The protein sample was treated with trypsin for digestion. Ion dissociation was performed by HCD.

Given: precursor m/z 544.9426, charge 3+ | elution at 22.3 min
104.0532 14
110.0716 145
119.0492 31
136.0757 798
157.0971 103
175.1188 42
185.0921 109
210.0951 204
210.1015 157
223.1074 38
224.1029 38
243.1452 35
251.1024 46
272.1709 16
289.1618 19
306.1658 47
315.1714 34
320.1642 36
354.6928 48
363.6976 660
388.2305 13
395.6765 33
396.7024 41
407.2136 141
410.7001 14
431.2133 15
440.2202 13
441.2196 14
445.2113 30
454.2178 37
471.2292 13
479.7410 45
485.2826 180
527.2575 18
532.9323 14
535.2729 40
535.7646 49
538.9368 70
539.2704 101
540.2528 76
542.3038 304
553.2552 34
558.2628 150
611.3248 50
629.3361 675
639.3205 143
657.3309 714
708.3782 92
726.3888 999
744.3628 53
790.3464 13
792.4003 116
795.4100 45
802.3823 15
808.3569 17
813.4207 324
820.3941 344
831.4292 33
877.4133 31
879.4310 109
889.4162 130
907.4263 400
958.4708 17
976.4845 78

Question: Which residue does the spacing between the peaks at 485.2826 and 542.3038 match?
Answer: The gap is 57.0212, which matches glycine (G), residue mass 57.0215.

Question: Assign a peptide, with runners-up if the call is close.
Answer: ERNASVYSPSGPVNR
Match confidence: 99%

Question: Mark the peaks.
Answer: 175.1188: y1; 289.1618: y2; 388.2305: y3; 485.2826: y4; 243.1452: y4++; 542.3038: y5; 629.3361: y6; 315.1714: y6++; 726.3888: y7; 363.6976: y7++; 813.4207: y8; 407.2136: y8++; 976.4845: y9; 471.2292: b4; 558.2628: b5; 657.3309: b6; 820.3941: b7; 410.7001: b7++; 907.4263: b8; 454.2178: b8++; 611.3248: y6-H2O; 306.1658: y6-H2O++; 708.3782: y7-H2O; 354.6928: y7-H2O++; 795.4100: y8-H2O; 958.4708: y9-H2O; 479.7410: y9-H2O++; 540.2528: b5-H2O; 639.3205: b6-H2O; 320.1642: b6-H2O++; 802.3823: b7-H2O; 889.4162: b8-H2O; 445.2113: b8-H2O++; 792.4003: a7; 879.4310: a8; 538.9368: prec-H2O+++; 539.2704: prec-NH3+++; 157.0971: internal-SP-CO; 185.0921: internal-SP; 223.1074: internal-YS-CO; 251.1024: internal-YS; 136.0757: Imm-Y

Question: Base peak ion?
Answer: m/z 726.3888, ion y7, the last 7 residues (PSGPVNR), charge 1+.

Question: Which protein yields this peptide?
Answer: E3 ubiquitin-protein ligase Topors (TOPORS, Q9NS56), residues 187 to 201.

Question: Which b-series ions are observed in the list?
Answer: b4, b5, b6, b7 and b8.

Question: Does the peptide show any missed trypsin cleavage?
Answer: 1: after R2.